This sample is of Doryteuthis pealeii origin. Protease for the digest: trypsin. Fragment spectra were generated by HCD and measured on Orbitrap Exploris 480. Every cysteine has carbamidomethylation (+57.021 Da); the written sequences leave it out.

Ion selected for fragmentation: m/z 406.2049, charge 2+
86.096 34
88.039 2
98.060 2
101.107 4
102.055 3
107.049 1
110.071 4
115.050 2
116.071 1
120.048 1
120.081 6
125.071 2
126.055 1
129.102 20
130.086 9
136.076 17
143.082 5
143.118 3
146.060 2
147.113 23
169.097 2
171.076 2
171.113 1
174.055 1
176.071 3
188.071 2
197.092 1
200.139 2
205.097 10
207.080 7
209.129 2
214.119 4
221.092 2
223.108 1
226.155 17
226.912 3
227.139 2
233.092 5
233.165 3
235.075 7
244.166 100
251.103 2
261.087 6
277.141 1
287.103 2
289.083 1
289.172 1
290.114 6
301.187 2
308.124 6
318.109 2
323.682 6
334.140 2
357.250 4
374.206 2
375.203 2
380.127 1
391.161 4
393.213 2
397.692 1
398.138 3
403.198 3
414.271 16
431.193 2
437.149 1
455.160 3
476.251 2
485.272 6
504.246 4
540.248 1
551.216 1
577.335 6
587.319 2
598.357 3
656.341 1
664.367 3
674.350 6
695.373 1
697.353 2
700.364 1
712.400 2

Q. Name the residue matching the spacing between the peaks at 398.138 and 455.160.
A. The interval measures 57.022 and matches glycine (G), residue mass 57.021.

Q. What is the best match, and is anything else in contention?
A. M[Oxidation]SYGIPK - 0.99

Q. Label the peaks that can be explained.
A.
- immonium L/I, 86.096
- immonium K, 101.107
- a1, 120.048
- y1-H2O, 129.102
- y1-NH3, 130.086
- immonium Y, 136.076
- int GI-CO, 143.118
- y1, 147.113
- b2-CH4SO, 171.076
- int GI, 171.113
- a2, 207.080
- int YG, 221.092
- int SY-CO, 223.108
- y2-H2O, 226.155
- y2-NH3, 227.139
- int SY-H2O, 233.092
- b2, 235.075
- y2, 244.166
- int SY, 251.103
- y5++, 289.172
- int SYG-H2O, 290.114
- int SYG, 308.124
- y6-H2O++, 323.682
- b3-CH4SO, 334.140
- y3, 357.250
- parent-CH4SO++, 374.206
- b3-H2O, 380.127
- b4-CH4SO, 391.161
- parent-NH3++, 397.692
- b3, 398.138
- y4, 414.271
- b4-H2O, 437.149
- b4, 455.160
- b5-CH4SO, 504.246
- y5, 577.335
- y6, 664.367

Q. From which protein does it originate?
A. Calexcitin (cex, O76764), residues 136 to 142 (shared; other genes: 2).

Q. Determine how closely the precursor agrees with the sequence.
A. The expected m/z is 406.2046, making the error +0.8 ppm.

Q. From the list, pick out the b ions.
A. b2, b3 and b4.